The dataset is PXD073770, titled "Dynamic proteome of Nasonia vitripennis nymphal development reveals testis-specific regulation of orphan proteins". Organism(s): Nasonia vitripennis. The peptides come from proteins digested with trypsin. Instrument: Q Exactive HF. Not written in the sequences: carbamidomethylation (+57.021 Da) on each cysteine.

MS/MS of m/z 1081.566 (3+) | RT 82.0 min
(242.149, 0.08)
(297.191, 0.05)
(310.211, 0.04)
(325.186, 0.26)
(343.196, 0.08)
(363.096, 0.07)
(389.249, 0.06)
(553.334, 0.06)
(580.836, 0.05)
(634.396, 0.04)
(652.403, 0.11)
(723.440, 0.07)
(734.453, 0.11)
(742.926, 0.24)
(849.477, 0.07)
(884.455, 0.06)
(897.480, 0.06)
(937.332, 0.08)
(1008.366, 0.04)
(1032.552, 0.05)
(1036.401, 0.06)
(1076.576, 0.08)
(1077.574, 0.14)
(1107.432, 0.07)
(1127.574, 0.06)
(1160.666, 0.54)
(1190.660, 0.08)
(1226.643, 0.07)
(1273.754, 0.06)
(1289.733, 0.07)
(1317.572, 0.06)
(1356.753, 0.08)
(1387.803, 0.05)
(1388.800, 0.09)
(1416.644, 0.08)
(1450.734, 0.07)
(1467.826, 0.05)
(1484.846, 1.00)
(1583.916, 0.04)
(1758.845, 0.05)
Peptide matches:
#1 IGATPIVAGEAM[Oxidation]VSCDAVPNLPTIDFVVGGKK: 90%
Molecular formula: C143H236N36O45S2
Monoisotopic mass: 3241.6727 Da
Backbone bonds with an ion: 15 of 31
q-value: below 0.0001
Precursor neutral mass: 3241.676 Da
Order not shown by the fragments: I1-A3, P5-I6, G9-M12, S14-A17, P22-I24, F26-V28, G29-K32
Annotated peaks: {"b3": 242.149, "int(PIV)": 310.211, "b4-18": 325.186, "b4": 343.196, "int(SCD)": 363.096, "y4": 389.249, "b6": 553.334, "y11^2+": 580.836, "b7-18": 634.396, "b7": 652.403, "b8": 723.440, "y7": 734.453, "y14^2+": 742.926, "y8": 849.477, "b12": 1127.574, "y11": 1160.666, "b13": 1226.643, "y12": 1273.754, "y13": 1387.803, "y28^2+": 1450.734, "y14-17": 1467.826, "y14": 1484.846, "y15": 1583.916, "b18": 1758.845}